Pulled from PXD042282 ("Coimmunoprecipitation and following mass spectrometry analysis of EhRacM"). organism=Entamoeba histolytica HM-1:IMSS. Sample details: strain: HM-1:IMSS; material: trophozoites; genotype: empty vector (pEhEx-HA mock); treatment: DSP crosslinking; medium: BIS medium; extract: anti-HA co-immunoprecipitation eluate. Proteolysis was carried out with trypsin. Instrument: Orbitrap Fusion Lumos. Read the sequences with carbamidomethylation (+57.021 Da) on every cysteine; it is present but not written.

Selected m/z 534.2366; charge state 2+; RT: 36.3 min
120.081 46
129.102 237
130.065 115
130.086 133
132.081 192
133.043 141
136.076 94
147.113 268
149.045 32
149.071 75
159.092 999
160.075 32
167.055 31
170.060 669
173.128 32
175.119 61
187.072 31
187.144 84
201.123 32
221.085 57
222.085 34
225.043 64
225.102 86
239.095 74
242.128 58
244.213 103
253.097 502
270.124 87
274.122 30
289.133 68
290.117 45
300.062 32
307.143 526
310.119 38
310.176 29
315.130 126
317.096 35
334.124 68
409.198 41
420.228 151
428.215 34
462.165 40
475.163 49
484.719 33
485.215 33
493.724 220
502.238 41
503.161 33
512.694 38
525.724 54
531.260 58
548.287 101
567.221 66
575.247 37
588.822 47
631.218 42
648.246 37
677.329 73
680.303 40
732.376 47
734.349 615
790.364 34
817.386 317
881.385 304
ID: WM(+15.99)GEQICK (confident, 99%)
PTMs: oxidation on M2; Chemical formula: C45H70N12O14S2; Mass error: +1.0 ppm; Backbone bonds with an ion: 7 of 7; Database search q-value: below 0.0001; Protein: Acyl-coA synthetase, putative (EHI_131880, C4M5D7); Protein positions: 824-831; Species: Entamoeba histolytica; Measured neutral mass: 1066.459 Da
Labelled peaks:
120.081 46 unassigned
129.102 237 y1-H2O
130.065 115 unassigned
130.086 133 y1-NH3
132.081 192 unassigned
133.043 141 C(cam) immonium
136.076 94 unassigned
147.113 268 y1
149.045 32 unassigned
149.071 75 unassigned
159.092 999 W immonium
160.075 32 unassigned
167.055 31 unassigned
170.060 669 unassigned
173.128 32 unassigned
175.119 61 unassigned
187.072 31 GE internal
187.144 84 unassigned
201.123 32 unassigned
221.085 57 unassigned
222.085 34 unassigned
225.043 64 unassigned
225.102 86 unassigned
239.095 74 unassigned
242.128 58 unassigned
244.213 103 unassigned
253.097 502 unassigned
270.124 87 b2-CH4SO
274.122 30 IC internal
289.133 68 y2-H2O
290.117 45 y2-NH3
300.062 32 unassigned
307.143 526 y2
310.119 38 unassigned
310.176 29 unassigned
315.130 126 GEQ internal
317.096 35 unassigned
334.124 68 b2
409.198 41 unassigned
420.228 151 y3
428.215 34 GEQI internal
462.165 40 M(+15.99)GEQ internal
475.163 49 unassigned
484.719 33 unassigned
485.215 33 unassigned
493.724 220 unassigned
502.238 41 parent-CH4SO(2+)
503.161 33 unassigned
512.694 38 unassigned
525.724 54 parent-NH3(2+)
531.260 58 y4-NH3
548.287 101 y4
567.221 66 unassigned
575.247 37 unassigned
588.822 47 unassigned
631.218 42 b5-NH3
648.246 37 b5
677.329 73 y5
680.303 40 unassigned
732.376 47 unassigned
734.349 615 y6
790.364 34 unassigned
817.386 317 y7-CH4SO
881.385 304 y7